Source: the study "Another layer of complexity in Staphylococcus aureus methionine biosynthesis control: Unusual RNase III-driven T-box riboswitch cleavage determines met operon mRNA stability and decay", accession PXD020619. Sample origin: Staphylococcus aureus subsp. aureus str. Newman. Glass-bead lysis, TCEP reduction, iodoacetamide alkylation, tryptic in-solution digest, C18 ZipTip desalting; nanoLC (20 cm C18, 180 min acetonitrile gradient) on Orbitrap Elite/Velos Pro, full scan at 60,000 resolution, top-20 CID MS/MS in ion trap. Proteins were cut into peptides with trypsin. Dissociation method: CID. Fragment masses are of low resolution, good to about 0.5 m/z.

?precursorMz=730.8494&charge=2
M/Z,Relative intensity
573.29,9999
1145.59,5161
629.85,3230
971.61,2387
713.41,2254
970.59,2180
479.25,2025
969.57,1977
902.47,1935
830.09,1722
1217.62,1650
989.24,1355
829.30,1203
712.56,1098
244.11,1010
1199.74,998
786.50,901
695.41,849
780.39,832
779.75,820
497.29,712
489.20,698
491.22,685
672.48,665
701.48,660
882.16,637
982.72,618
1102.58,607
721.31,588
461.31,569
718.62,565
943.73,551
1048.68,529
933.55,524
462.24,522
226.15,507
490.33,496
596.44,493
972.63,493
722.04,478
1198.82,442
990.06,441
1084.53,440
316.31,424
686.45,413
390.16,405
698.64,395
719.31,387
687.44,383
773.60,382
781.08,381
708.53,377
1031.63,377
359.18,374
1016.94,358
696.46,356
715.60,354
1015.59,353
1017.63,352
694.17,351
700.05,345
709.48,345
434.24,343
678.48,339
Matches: {"SDLPDFNEIADPK": "confident, 99%"}
Modifications: none
Calculated mass: 1459.6831 Da
Precursor error: +0.8 ppm
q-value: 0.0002
From protein: 16S rRNA (cytosine(967)-C(5))-methyltransferase (NWMN_1127, A0A0H3KCD6)
Explained peaks:
244.11: y2
359.18: y3
672.48: y6
786.50: y7
933.55: y8
1048.68: y9
1145.59: y10
573.29: y10^2
629.85: y11^2
316.31: b3
1102.58: b10
1217.62: b11
226.15: y2-H2O
1084.53: b10-H2O
1199.74: b11-H2O
722.04: precursor-H2O^2